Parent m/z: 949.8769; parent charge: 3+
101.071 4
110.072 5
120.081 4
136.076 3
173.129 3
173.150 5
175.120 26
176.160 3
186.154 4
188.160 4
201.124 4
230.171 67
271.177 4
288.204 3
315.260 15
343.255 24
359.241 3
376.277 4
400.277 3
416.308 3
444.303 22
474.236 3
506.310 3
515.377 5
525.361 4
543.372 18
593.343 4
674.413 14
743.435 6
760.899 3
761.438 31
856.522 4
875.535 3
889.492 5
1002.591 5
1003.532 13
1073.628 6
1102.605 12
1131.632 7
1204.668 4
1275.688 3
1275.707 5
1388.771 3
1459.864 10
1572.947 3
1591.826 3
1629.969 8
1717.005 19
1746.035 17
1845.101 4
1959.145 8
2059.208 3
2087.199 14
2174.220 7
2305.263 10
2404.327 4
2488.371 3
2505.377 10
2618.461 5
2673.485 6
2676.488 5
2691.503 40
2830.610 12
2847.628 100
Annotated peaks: 101.071 is immonium Q | 120.081 is immonium F | 173.129 is int. TV-CO | 175.120 is y1 | 201.124 is int. TV | 230.171 is cleaved tag | 271.177 is y2-NH3 | 288.204 is y2 | 315.260 is a1 | 343.255 is b1 | 359.241 is y3 | 416.308 is a2 | 444.303 is b2 | 474.236 is int. PASFA | 506.310 is y4 | 515.377 is a3 | 525.361 is b3-H2O | 543.372 is b3 | 593.343 is y5 | 674.413 is b4 | 743.435 is b5-H2O | 761.438 is b5 | 856.522 is b6-H2O | 889.492 is y8 | 1002.591 is b7 | 1003.532 is y9 | 1102.605 is y10 | 1131.632 is b8 | 1275.688 is b10 | 1388.771 is b11 | 1459.864 is y11 | 1572.947 is y12 | 1629.969 is y13 | 1717.005 is y14 | 1746.035 is b12 | 1845.101 is b13 | 1959.145 is b14 | 2059.208 is a15 | 2087.199 is b15 | 2174.220 is y18 | 2305.263 is y19 | 2404.327 is y20 | 2488.371 is y21-NH3 | 2505.377 is y21 | 2847.628 is parent
Rank 1: [TMT6plex]-LTVMSLQESGLK[TMT6plex]VNQPASFAIR
How sure: almost certain
Lower-ranked matches: nothing close
Modifications: a TMT 6/10/11-plex tag on the N-terminus and a TMT 6/10/11-plex tag on K12; Precursor mass error: -0.2 ppm; Matched intensity: 82%; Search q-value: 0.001; Protein: Filamin-B (FLNB, O75369); Location: 2290-2311; Protein's organism: Homo sapiens; Precursor neutral mass: 2846.609 Da

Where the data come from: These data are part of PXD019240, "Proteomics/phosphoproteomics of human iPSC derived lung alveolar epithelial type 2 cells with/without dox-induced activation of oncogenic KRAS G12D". Sample source (organism): Homo sapiens. Sample details: strain: iPSC line with NKX2-1 GFP and SFTPC tdTomato reporters; material: iPSC-derived alveolar epithelial type 2 cells; genotype: doxycycline-inducible KRAS G12D in AAVS1; extract: whole proteome; tmt mix: doxycycline vs vehicle. Cleavage enzyme: trypsin. For these measurements the instrument was Q Exactive HF-X. Fragment m/z values are singly charged equivalents where a charge could be assigned, and as recorded otherwise.